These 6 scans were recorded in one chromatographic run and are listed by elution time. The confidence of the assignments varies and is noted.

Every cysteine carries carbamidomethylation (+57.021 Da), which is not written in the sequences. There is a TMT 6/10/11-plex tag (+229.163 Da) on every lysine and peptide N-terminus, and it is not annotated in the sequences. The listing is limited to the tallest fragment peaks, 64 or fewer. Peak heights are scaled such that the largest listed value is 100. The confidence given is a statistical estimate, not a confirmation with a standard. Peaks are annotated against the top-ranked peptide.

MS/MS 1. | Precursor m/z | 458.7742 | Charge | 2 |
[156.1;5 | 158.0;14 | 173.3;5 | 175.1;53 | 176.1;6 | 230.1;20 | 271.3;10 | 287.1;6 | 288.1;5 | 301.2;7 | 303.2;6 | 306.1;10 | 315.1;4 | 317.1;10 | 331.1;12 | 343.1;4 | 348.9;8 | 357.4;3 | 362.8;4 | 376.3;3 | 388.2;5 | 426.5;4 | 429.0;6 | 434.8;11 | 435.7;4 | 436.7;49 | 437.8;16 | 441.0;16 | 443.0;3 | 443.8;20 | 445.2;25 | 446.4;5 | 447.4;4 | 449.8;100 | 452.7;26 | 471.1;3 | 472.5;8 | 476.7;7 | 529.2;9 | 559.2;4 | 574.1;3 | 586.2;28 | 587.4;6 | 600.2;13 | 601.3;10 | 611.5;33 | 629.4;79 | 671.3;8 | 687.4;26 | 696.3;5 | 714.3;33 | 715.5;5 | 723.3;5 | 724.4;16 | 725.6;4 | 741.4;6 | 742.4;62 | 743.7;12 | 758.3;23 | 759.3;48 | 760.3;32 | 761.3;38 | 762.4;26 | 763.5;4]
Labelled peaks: 158.0 y1-NH3, 175.1 y1, 288.1 y2, 303.2 a1, 331.1 b1, 388.2 b2, 445.2 b3, 449.8 parent-H2O++, 529.2 y5, 586.2 y6, 587.4 y6 13C, 629.4 b5, 724.4 b6-H2O, 742.4 b6
Best match: TGGPSIR
How sure: tentative
Precursor neutral mass: 915.534 Da

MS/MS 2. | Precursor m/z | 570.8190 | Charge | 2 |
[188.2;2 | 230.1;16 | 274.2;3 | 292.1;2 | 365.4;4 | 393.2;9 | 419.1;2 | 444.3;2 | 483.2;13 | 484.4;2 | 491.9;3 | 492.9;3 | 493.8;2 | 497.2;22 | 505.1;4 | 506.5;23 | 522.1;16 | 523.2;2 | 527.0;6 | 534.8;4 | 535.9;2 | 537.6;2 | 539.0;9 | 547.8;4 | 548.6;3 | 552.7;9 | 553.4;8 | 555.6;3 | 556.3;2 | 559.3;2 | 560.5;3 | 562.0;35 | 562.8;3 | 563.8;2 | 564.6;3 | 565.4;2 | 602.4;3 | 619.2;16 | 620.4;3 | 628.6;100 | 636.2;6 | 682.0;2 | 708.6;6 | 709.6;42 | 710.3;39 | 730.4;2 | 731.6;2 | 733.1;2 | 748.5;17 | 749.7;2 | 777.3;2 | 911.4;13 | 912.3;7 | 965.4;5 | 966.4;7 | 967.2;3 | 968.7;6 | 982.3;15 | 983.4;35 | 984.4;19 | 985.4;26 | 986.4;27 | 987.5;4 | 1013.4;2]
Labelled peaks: nothing assigned
Best match: no peptide assigned
Precursor neutral mass: 1139.623 Da

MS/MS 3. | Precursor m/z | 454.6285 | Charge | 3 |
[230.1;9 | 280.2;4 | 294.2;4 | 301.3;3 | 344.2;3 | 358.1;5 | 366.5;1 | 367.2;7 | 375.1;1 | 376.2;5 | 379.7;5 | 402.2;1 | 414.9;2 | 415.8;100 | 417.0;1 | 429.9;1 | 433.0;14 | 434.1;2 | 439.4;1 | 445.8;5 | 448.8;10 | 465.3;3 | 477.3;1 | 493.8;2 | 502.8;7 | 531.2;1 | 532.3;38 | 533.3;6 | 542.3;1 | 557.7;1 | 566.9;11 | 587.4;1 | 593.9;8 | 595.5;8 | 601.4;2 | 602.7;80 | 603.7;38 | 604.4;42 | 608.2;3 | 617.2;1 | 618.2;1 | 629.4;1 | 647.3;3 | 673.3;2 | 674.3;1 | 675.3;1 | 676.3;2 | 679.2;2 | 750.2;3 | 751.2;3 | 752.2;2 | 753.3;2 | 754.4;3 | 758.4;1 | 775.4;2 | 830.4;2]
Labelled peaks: 376.2 y1, 379.7 y4++, 415.8 b6++ or y5++, 448.8 parent-H2O+++, 493.8 b7++, 532.3 y2, 604.4 b4, 830.4 b6
Best match: GM[Oxidation]VALLRK
How sure: tentative
Precursor neutral mass: 1360.864 Da

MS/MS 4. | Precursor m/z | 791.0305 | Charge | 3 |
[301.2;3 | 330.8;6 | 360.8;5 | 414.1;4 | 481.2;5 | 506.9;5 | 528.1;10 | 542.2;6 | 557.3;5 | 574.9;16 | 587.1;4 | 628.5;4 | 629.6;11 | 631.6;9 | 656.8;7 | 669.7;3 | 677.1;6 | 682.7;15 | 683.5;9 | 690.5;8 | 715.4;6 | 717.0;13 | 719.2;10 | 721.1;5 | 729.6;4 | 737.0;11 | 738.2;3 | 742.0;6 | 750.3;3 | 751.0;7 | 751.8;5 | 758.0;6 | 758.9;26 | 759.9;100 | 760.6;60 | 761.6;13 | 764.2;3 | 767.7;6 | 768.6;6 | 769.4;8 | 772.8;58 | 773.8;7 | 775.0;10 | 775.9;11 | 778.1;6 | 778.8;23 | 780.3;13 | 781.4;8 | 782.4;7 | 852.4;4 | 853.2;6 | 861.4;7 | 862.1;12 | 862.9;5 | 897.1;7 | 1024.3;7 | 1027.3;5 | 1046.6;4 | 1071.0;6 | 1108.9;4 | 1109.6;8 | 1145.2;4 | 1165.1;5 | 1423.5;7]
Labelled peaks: nothing assigned
Best match: unidentified
Precursor neutral mass: 2370.070 Da

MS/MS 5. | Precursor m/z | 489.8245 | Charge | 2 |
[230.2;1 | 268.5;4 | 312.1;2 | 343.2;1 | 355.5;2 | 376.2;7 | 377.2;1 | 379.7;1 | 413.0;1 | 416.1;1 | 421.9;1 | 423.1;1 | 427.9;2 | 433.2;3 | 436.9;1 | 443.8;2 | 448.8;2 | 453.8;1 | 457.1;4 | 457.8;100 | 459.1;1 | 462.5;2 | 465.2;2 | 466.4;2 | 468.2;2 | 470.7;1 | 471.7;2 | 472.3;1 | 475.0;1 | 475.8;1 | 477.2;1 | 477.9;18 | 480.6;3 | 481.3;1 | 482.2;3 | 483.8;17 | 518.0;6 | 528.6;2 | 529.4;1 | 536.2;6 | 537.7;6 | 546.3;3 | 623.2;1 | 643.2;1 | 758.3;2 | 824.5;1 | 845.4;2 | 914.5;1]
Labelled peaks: nothing assigned
Best match: no reliable match
Precursor neutral mass: 977.634 Da

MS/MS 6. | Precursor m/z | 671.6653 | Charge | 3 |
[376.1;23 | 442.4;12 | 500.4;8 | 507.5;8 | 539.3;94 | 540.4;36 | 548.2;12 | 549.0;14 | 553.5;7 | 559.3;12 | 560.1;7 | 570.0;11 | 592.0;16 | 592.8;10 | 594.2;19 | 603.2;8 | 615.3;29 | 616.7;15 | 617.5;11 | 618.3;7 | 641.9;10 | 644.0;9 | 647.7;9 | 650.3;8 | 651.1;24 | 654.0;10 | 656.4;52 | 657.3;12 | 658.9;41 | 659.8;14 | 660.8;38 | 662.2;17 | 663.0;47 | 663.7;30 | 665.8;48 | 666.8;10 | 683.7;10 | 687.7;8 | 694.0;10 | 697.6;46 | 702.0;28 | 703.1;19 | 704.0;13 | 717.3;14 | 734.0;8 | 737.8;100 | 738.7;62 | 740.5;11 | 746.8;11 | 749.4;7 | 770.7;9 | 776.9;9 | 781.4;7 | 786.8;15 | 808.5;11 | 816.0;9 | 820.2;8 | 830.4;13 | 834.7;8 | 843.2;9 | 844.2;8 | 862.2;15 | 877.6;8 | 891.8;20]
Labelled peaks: nothing assigned
Best match: no peptide assigned
Precursor neutral mass: 2011.974 Da

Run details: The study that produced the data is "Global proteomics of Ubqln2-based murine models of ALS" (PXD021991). Species in the dataset: Homo sapiens and Mus musculus. Recorded for this sample: material: hippocampus; tmt channels: Ubqln2 knockout and wild type littermates mixed; method: TMT10-plex SPS-MS3, Orbitrap Fusion; fraction: 12. Cleavage enzyme: trypsin. Fragmentation = CID. Expect fragment mass errors of up to 0.5 m/z.